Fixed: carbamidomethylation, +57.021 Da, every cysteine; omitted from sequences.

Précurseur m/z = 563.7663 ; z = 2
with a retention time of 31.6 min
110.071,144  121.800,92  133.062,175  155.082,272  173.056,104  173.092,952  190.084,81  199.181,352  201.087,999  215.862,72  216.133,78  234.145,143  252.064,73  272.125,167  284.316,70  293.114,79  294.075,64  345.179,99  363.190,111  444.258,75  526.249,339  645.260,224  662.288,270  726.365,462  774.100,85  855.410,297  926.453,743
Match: AEAESLYQ[+0.9840]SK
Certainty: very high, 99%
Modified residues: deamidation on Q8 | Formula: C48H75N11O20 | Monoisotopic mass: 1125.5190 Da | Error: -0.8 ppm | Cleavages seen: 6 of 9 | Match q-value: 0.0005 | Protein: Keratin, type II cytoskeletal 1 (KRT1, P04264)
Fragment matches: a2 (173.09), b2 (201.09), y2-H2O (216.13), y2 (234.15), b3 (272.13), internal-YQ[+0.9840] (293.11), y3-H2O (345.18), y3 (363.19), y4 (526.25), y6 (726.37), y7 (855.41), y8 (926.45)

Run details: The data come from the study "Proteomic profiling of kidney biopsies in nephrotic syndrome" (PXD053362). The sample derives from Homo sapiens. Recorded for this sample: material: laser-microdissected kidney biopsy tissue (FFPE); clinical group: idiopathic nephrotic syndrome. Proteins were digested with trypsin. Fragmentation was carried out by HCD, with Orbitrap Exploris 480 as the instrument.